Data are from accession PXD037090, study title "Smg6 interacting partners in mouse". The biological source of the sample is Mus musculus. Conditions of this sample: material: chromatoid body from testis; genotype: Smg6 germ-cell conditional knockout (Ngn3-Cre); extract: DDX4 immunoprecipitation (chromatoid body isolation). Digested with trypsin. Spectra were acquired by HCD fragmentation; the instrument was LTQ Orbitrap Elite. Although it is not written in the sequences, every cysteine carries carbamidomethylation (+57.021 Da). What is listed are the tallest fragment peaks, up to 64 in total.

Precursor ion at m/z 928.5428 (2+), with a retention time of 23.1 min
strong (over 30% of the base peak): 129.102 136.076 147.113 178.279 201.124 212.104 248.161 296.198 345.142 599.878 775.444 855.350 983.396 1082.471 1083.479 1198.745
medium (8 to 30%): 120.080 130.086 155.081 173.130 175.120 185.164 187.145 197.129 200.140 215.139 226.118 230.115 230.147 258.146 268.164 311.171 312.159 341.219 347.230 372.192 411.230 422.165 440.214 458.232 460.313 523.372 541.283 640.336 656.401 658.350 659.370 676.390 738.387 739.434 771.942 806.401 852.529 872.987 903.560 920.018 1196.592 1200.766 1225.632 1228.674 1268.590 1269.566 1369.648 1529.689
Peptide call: LSLTQDPVVKVSEIVTK - firm, 99%
Error: +2.4 ppm
Protein's organism: Mus musculus
Observed mass: 1855.071 Da
Order taken from the database: L1-S2, T4-D6, P7-V9, K10-V11, S12-E13
Ion assignments:
y1-H2O 129.102
y1-NH3 130.086
y1 147.113
a2 173.130
b2 201.124
y2-H2O 230.147
y2 248.161
b3-H2O 296.198
int TQD 345.142
y3 347.230
int QDPV 440.214
y4 460.313
y11 2+ 599.878
b6-H2O 640.336
b6 658.350
y6-NH3 659.370
y6 676.390
y14 2+ 771.942
y8 903.560
prec-NH3 2+ 920.018
y11 1198.745